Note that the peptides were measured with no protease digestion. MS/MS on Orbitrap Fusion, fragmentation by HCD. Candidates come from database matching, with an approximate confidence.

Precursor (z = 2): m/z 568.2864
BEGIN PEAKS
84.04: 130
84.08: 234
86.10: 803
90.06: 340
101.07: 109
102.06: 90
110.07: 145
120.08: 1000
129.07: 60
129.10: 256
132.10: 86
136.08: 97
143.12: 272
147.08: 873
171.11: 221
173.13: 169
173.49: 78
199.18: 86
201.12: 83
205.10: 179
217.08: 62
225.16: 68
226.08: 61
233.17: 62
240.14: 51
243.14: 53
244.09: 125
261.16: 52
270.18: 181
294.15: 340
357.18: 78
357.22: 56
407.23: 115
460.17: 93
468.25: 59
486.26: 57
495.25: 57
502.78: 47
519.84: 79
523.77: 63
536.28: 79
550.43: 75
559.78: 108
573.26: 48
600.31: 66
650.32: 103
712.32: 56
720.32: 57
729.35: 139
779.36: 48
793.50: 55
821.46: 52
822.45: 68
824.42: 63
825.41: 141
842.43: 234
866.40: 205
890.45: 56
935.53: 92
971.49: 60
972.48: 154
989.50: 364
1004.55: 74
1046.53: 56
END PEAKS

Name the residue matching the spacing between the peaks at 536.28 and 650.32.
They sit 114.04 apart, and that matches asparagine (N) (residue mass 114.04).

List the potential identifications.
GLVSENELFGA (high)

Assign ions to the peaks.
84.04 = E-18 immonium | 86.10 = L/I immonium | 90.06 = y1 | 102.06 = E immonium | 120.08 = F immonium | 129.07 = y2-18 | 143.12 = a2 | 147.08 = y2 | 171.11 = b2 | 205.10 = FG internal | 217.08 = SE internal | 226.08 = EN-18 internal | 233.17 = LF-28 internal | 243.14 = EL internal | 244.09 = EN internal | 261.16 = LF internal | 270.18 = b3 | 294.15 = y3 | 357.18 = NEL internal | 357.22 = b4 | 407.23 = y4 | 460.17 = SENE internal | 468.25 = b5-18 | 486.26 = b5 | 536.28 = y5 | 559.78 = precursor-17^2 | 600.31 = b6 | 650.32 = y6 | 712.32 = b7-17 | 729.35 = b7 | 779.36 = y7 | 824.42 = b8-18 | 825.41 = b8-17 | 842.43 = b8 | 866.40 = y8 | 971.49 = b9-18 | 972.48 = b9-17 | 989.50 = b9 | 1046.53 = b10

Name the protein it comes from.
Zinc finger protein 710 (ZNF710, Q8N1W2), residues 26 to 36.

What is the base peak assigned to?
The peak at m/z 120.08 is assigned to F immonium, which represents the immonium ion of phenylalanine.